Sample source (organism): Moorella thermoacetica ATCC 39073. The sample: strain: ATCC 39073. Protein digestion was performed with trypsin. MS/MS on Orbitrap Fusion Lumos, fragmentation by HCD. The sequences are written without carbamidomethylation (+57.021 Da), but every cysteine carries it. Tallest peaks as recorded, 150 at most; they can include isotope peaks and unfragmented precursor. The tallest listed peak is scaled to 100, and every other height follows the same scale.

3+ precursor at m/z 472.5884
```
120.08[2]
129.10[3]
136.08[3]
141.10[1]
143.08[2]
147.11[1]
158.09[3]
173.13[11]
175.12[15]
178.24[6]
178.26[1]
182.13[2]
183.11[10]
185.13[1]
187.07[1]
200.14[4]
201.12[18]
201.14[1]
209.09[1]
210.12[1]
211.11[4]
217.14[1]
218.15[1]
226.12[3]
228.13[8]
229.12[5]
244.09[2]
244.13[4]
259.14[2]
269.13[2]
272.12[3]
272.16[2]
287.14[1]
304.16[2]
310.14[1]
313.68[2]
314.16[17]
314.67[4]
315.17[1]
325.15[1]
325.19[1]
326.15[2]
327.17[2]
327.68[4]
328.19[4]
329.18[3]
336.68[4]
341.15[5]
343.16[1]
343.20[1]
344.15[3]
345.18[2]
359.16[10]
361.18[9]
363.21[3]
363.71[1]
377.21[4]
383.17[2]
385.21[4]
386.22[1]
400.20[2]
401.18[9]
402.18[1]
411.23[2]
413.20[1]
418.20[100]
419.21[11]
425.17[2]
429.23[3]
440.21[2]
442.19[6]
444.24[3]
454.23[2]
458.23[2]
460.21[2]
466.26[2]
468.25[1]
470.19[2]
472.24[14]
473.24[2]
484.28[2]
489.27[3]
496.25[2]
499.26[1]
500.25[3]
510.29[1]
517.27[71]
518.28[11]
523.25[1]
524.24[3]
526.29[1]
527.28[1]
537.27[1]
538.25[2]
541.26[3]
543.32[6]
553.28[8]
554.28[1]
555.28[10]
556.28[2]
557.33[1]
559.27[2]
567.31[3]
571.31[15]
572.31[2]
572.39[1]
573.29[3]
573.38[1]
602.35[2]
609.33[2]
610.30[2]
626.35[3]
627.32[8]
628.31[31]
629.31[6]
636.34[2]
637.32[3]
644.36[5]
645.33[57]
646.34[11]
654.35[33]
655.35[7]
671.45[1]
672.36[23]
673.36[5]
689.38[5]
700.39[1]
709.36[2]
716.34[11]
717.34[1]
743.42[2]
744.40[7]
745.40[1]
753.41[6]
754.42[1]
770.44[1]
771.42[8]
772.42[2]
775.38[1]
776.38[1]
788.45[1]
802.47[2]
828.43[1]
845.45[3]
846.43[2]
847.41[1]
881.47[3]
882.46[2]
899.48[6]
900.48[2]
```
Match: DKDLVTVQVGGER, 99%
Modified residues: none
Elemental formula: C59H102N18O22
Calculated monoisotopic mass: 1414.7416 Da
Mass error: +1.2 ppm
Explained intensity: 75%
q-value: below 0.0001
Fragment assignments: y1+ at 175.12; y2+ at 304.16; y3+ at 361.18; y4+ at 418.20; y5+ at 517.27; y5++ at 259.14; y6+ at 645.33; y7+ at 744.40; y8+ at 845.45; b2+ at 244.13; b3+ at 359.16; b5+ at 571.31; b6+ at 672.36; b6++ at 336.68; b7+ at 771.42; b7++ at 386.22; b8+ at 899.48; y1-NH3+ at 158.09; y2-NH3+ at 287.14; y3-NH3+ at 344.15; y4-H2O+ at 400.20; y4-NH3+ at 401.18; y5-H2O+ at 499.26; y5-NH3+ at 500.25; y6-H2O+ at 627.32; y6-NH3+ at 628.31; y6-H2O++ at 314.16; y8-NH3+ at 828.43; b2-H2O+ at 226.12; b3-H2O+ at 341.15; b4-H2O+ at 454.23; b6-H2O+ at 654.35; b6-H2O++ at 327.68; b7-H2O+ at 753.41; b7-H2O++ at 377.21; b8-H2O+ at 881.47; a5+ at 543.32; a6+ at 644.36; int VT-CO at 173.13; int VT-H2O at 183.11; int GE at 187.07; int VQ-CO at 200.14; int VT at 201.12; int VQ at 228.13; int DL at 229.12; int GGE at 244.09; int DLV at 328.19; int TVQ at 329.18; int VGGE at 343.16; int DLVT at 429.23; int VQ-CO isotope at 201.14; y6-H2O++ isotope at 314.67; y6-H2O++ 2nd isotope at 315.17; y4-NH3+ isotope at 402.18; y4+ isotope at 419.21; y5+ isotope at 518.28; y6-NH3+ isotope at 629.31; y6+ isotope at 646.34; b6-H2O+ isotope at 655.35; b6+ isotope at 673.36; b7-H2O+ isotope at 754.42; b7+ isotope at 772.42; b8+ isotope at 900.48
Probably mixed in: AAISLGGEVK [z=2] - b2+ at 143.08; y1+ at 147.11; b4+ at 343.20; y5+ at 489.27; y6+ at 602.35; y7+ at 689.38; y8+ at 802.47